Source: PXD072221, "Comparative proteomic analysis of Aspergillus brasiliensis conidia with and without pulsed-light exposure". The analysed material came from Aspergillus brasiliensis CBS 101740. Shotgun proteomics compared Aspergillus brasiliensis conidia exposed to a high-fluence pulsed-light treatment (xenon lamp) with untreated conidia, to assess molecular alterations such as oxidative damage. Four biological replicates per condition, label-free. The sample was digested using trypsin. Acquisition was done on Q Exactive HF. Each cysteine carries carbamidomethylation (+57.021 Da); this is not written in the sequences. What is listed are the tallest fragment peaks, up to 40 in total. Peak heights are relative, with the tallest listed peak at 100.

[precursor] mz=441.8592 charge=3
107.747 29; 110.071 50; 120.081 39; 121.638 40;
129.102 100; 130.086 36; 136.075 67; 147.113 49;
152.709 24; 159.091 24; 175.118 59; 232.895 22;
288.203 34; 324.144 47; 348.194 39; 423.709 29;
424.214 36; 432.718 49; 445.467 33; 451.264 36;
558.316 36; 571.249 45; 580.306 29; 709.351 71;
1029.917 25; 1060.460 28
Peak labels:
y1+ +R 175.12
y2+ +L 288.20
y3+ +Y 451.26
y4+ +E 580.31
y5+ +E 709.35
y6++ +H 423.71
H immonium 110.07
Y immonium 136.08
Candidate sequences:
1) TNM[+15.9949]DHEEYLR: 0.99
Molecular formula: C54H82N16O21S
Error: -0.3 ppm
Matched intensity: 35%
Cleavages seen: 6 of 9
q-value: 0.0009
Organism: Aspergillus brasiliensis
Order not shown by the fragments: T1-D4